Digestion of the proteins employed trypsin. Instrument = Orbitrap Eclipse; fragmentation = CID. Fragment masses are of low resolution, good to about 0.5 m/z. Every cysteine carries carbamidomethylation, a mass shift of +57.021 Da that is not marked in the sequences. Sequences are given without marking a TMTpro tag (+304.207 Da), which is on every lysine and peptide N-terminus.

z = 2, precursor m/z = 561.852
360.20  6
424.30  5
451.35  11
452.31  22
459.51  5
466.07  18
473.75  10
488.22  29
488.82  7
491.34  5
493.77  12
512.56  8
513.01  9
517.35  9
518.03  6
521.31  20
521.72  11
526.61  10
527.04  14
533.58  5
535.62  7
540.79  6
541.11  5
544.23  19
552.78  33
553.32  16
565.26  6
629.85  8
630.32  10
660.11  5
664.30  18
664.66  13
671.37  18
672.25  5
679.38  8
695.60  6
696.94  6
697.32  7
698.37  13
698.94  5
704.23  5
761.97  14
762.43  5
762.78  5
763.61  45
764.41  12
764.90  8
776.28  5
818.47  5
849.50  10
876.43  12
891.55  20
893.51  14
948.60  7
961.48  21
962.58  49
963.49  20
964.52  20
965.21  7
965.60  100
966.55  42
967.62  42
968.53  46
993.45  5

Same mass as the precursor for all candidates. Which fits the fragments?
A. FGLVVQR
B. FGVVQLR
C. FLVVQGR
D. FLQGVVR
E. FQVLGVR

It's C: FLVVQGR. Ion types: b and y; matched: 3 for A, 3 for B, 9 for C, 5 for D and 5 for E.

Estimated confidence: almost certain, 99%
Peak assignments:
  360.20 y3
  671.37 y6
  452.31 b1
  565.26 b2
  664.30 b3
  763.61 b4
  891.55 b5
  948.60 b6
  424.30 a1
  552.78 precursor-H2O 2+
  672.25 y6 13C